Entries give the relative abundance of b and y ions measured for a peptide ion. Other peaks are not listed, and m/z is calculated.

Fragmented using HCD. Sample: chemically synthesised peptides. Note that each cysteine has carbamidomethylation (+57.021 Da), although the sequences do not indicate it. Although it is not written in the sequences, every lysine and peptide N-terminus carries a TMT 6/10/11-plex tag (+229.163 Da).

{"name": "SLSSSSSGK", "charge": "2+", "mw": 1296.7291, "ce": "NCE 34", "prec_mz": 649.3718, "mz": [317.202, 376.276, 430.286, 517.318, 781.425, 868.457, 922.468, 981.541], "RelativeIntensity": [999, 829, 589, 370, 230, 529, 260, 300], "ion": ["b1", "y1", "b2", "b3", "y6", "y7", "b8", "y8"]}

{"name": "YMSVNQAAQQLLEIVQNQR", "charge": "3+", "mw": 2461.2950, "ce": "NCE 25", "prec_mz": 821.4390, "mz": [175.119, 303.178, 393.234, 417.220, 524.274, 545.279, 556.825, 611.306, 644.347, 684.883, 710.374, 757.432, 824.417, 886.474, 952.476, 999.558, 1023.513, 1094.550, 1112.642, 1222.609, 1240.701, 1350.667, 1368.759, 1439.797, 1463.751], "RelativeIntensity": [103, 155, 52, 500, 52, 723, 34, 138, 740, 34, 362, 551, 189, 965, 327, 999, 500, 637, 482, 327, 207, 138, 138, 86, 69], "ion": ["y1", "y2", "b1", "y3", "b2", "y4", "y9(2+)", "b3", "y5", "y11(2+)", "b4", "y6", "b5", "y7", "b6", "y8", "b7", "b8", "y9", "b9", "y10", "b10", "y11", "y12", "b11"]}

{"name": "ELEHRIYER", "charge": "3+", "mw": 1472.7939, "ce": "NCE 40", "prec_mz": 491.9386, "mz": [175.119, 304.162, 359.213, 368.709, 369.703, 437.238, 447.753, 467.225, 472.297, 501.759, 504.295, 558.301, 580.309, 585.827, 601.339, 650.348, 738.398], "RelativeIntensity": [999, 60, 420, 50, 60, 549, 180, 210, 320, 20, 40, 120, 450, 40, 569, 120, 90], "ion": ["y1", "y2", "b1", "y5(2+)", "b4(2+)", "y6(2+)", "b5(2+)", "y3", "b2", "y7(2+)", "b6(2+)", "y8(2+)", "y4", "b7(2+)", "b3", "b8(2+)", "b4"]}

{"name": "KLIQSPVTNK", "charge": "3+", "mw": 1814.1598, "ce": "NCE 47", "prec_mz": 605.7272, "mz": [294.218, 350.760, 376.276, 407.302, 471.331, 490.319, 514.847, 563.373, 587.428, 591.366, 612.908, 690.435, 700.512, 787.488, 813.596, 874.520, 941.655, 1002.578, 1028.687, 1115.662], "RelativeIntensity": [909, 999, 480, 689, 659, 410, 260, 30, 559, 679, 40, 150, 260, 250, 140, 90, 90, 20, 50, 10], "ion": ["b1(2+)", "b2(2+)", "y1", "b3(2+)", "b4(2+)", "y2", "b5(2+)", "b6(2+)", "b1", "y3", "b7(2+)", "y4", "b2", "y5", "b3", "y6", "b4", "y7", "b5", "y8"]}

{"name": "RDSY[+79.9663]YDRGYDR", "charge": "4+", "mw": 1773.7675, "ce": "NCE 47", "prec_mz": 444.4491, "mz": [175.119, 193.639, 227.108, 251.153, 290.146, 294.669, 333.670, 386.271, 391.183, 416.184, 453.209, 472.715, 497.715, 501.298, 510.231, 555.229, 594.229, 637.746], "RelativeIntensity": [999, 170, 30, 330, 260, 250, 290, 40, 130, 110, 140, 180, 30, 30, 470, 100, 30, 10], "ion": ["y1", "b1(2+)", "y3(2+)", "b2(2+)", "y2", "b3(2+)", "y5(2+)", "b1", "y6(2+)", "b4(2+)", "y3", "y7(2+)", "b5(2+)", "b2", "y4", "b6(2+)", "y8(2+)", "y9(2+)"]}

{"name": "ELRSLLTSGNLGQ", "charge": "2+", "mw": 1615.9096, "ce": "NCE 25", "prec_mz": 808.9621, "mz": [147.076, 204.098, 317.182, 359.213, 431.225, 471.303, 472.297, 488.246, 521.827, 565.343, 575.278, 593.853, 628.398, 650.875, 676.326, 707.417, 735.927, 789.410, 828.514, 941.598, 1042.646, 1129.678, 1145.627, 1186.699, 1258.711, 1300.742, 1413.826, 1470.848], "RelativeIntensity": [140, 120, 80, 120, 20, 30, 20, 30, 30, 40, 70, 30, 30, 470, 80, 999, 869, 20, 60, 110, 60, 40, 20, 40, 80, 80, 50, 70], "ion": ["y1", "y2", "y3", "b1", "y4", "b6(2+)", "b2", "y5", "b7(2+)", "b8(2+)", "y6", "b9(2+)", "b3", "b10(2+)", "y7", "b11(2+)", "b12(2+)", "y8", "b5", "b6", "b7", "b8", "y11", "b9", "y12", "b10", "b11", "b12"]}

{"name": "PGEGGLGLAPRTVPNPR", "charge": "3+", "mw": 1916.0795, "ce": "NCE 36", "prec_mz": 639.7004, "mz": [175.119, 272.172, 384.244, 468.772, 483.267, 504.291, 513.287, 560.833, 570.308, 582.336, 589.344, 617.859, 627.330, 668.383, 674.396, 683.383, 702.907, 717.917, 740.414, 766.443, 767.428, 795.939, 797.435, 823.465, 871.991, 910.520, 981.557], "RelativeIntensity": [400, 240, 50, 150, 290, 80, 170, 50, 30, 130, 60, 90, 370, 110, 30, 230, 460, 410, 140, 140, 120, 200, 819, 999, 519, 320, 290], "ion": ["y1", "y2", "b2", "y8(2+)", "y4", "y9(2+)", "b3", "y10(2+)", "b4", "y5", "y11(2+)", "b11(2+)", "b5", "b12(2+)", "y13(2+)", "y6", "y14(2+)", "b13(2+)", "b6", "b14(2+)", "y15(2+)", "y16(2+)", "b7", "b15(2+)", "b16(2+)", "b8", "b9"]}

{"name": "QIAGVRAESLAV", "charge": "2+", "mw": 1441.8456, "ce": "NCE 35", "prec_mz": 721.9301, "mz": [118.086, 189.123, 302.207, 358.229, 427.774, 471.313, 527.814, 542.350, 571.330, 599.371, 627.872, 663.391, 698.440, 901.510, 972.547, 1085.631], "RelativeIntensity": [50, 280, 150, 749, 380, 789, 709, 410, 559, 579, 699, 999, 569, 180, 480, 200], "ion": ["y1", "y2", "y3", "b1", "b6(2+)", "b2", "b8(2+)", "b3", "b9(2+)", "b4", "b10(2+)", "b11(2+)", "b5", "y9", "y10", "y11"]}

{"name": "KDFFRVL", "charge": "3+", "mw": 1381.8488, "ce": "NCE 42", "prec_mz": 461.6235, "mz": [132.102, 231.170, 294.218, 351.731, 387.271, 425.265, 498.800, 534.340, 681.408, 702.455, 796.435, 996.592], "RelativeIntensity": [70, 70, 40, 999, 40, 410, 210, 70, 230, 10, 60, 20], "ion": ["y1", "y2", "b1(2+)", "b2(2+)", "y3", "b3(2+)", "b4(2+)", "y4", "y5", "b2", "y6", "b4"]}

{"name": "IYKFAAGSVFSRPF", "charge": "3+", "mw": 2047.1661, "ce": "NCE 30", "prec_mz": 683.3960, "mz": [166.086, 263.139, 343.254, 419.240, 432.291, 505.826, 541.344, 576.863, 605.373, 648.889, 653.341, 698.424, 752.409, 771.935, 815.474, 839.441, 853.467, 896.462, 967.500, 1038.537, 1185.605], "RelativeIntensity": [36, 843, 445, 60, 361, 505, 999, 578, 205, 517, 265, 481, 96, 325, 193, 72, 289, 313, 313, 120, 96], "ion": ["y1", "y2", "b1", "y3", "b3(2+)", "b4(2+)", "b5(2+)", "b6(2+)", "b7(2+)", "b8(2+)", "y5", "b9(2+)", "y6", "y12(2+)", "b11(2+)", "y7", "y13(2+)", "y8", "y9", "y10", "y11"]}

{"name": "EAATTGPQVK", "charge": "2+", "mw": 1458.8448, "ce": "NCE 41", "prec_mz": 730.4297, "mz": [359.213, 376.276, 430.250, 475.344, 501.287, 602.335, 700.456, 703.382, 757.477, 760.404, 858.525, 959.572, 985.515, 1101.646], "RelativeIntensity": [559, 999, 569, 160, 490, 400, 390, 140, 769, 440, 340, 160, 140, 130], "ion": ["b1", "y1", "b2", "y2", "b3", "b4", "y4", "b5", "y5", "b6", "y6", "y7", "b8", "y9"]}

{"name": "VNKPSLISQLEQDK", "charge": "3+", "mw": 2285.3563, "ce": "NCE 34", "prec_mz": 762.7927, "mz": [329.239, 376.276, 400.773, 443.282, 491.303, 492.816, 549.358, 605.900, 619.361, 649.416, 713.445, 748.404, 769.987, 800.539, 834.508, 861.488, 898.538, 956.051, 979.570, 989.547, 1076.578, 1097.708, 1189.663, 1210.792, 1486.831], "RelativeIntensity": [130, 782, 304, 43, 348, 217, 825, 999, 478, 478, 956, 739, 608, 130, 434, 434, 174, 391, 174, 174, 478, 87, 130, 87, 87], "ion": ["b1", "y1", "b3(2+)", "b2", "y2", "b5(2+)", "b6(2+)", "b7(2+)", "y3", "b8(2+)", "b9(2+)", "y4", "b10(2+)", "b3", "b11(2+)", "y5", "b12(2+)", "b13(2+)", "y13(2+)", "y6", "y7", "b6", "y8", "b7", "y11"]}

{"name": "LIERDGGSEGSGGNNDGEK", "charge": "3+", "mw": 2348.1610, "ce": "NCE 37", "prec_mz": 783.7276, "mz": [343.254, 371.245, 376.276, 428.758, 456.338, 505.318, 562.340, 585.381, 593.817, 665.844, 677.367, 694.354, 722.865, 779.887, 791.410, 836.908, 856.509, 894.422, 922.932, 962.474, 987.454, 1003.964, 1019.496, 1163.549, 1493.667], "RelativeIntensity": [182, 30, 484, 333, 121, 91, 999, 91, 182, 61, 242, 91, 61, 182, 91, 91, 91, 333, 61, 61, 61, 91, 61, 91, 61], "ion": ["b1", "b4(2+)", "y1", "b5(2+)", "b2", "y2", "y3", "b3", "b9(2+)", "b11(2+)", "y4", "b12(2+)", "b13(2+)", "b14(2+)", "y5", "b15(2+)", "b5", "b16(2+)", "b17(2+)", "y7", "b18(2+)", "y18(2+)", "y8", "y10", "y14"]}